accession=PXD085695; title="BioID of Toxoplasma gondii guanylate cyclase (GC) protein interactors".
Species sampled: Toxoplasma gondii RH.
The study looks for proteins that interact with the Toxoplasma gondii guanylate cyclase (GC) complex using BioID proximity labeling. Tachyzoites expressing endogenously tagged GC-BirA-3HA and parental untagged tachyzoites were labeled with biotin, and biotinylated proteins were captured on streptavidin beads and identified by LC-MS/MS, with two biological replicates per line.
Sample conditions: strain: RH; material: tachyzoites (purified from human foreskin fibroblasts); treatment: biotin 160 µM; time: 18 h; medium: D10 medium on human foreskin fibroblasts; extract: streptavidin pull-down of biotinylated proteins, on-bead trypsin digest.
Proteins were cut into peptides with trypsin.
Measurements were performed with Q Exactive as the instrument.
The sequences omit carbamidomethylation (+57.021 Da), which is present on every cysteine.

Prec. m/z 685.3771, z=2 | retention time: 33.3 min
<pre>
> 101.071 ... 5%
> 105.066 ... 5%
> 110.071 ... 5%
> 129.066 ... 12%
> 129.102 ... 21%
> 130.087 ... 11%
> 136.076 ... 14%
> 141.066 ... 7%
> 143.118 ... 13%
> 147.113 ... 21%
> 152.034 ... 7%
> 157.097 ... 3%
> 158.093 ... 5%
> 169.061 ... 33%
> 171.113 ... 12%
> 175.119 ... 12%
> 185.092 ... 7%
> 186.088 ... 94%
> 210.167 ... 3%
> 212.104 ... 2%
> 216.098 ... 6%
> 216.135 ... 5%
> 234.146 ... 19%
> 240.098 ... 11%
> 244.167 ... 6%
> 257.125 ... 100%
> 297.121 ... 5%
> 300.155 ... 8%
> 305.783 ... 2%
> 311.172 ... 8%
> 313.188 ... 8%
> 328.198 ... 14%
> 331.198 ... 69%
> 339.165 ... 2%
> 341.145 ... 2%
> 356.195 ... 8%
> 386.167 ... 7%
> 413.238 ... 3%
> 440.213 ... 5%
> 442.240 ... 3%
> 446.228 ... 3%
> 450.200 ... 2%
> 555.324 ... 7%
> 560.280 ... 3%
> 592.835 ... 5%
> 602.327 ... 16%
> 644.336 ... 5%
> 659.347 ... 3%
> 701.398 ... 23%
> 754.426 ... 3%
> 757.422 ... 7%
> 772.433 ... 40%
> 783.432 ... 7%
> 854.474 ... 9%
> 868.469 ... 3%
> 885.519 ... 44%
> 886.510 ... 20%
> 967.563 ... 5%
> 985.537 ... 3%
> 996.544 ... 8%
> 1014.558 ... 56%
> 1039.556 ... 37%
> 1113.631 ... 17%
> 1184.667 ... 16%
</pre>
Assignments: 101.071: Q immonium, 129.102: y1-H2O, 130.087: y1-NH3, 143.118: AV-CO internal, 147.113: y1, 157.097: PS-CO internal, 158.093: a2, 169.061: b2-NH3, 171.113: AV internal, 185.092: PS internal, 186.088: b2, 216.135: y2-H2O, 234.146: y2, 240.098: b3-NH3, 257.125: b3, 300.155: AVE internal, 313.188: y3-H2O, 328.198: a4, 331.198: y3, 339.165: b4-NH3, 356.195: b4, 413.238: AVEL internal, 442.240: AVRD internal, 446.228: y4, 592.835: y11++, 602.327: y5, 701.398: y6, 754.426: y7-H2O, 772.433: y7, 885.519: y8, 996.544: y9-H2O, 1014.558: y9, 1039.556: b10, 1113.631: y10, 1184.667: y11
Best hit: GQAVELAVRDPSK [0.99]
Mods: none
Elemental formula: C58H100N18O20
Error: +2.6 ppm
Bond coverage: 11 of 12
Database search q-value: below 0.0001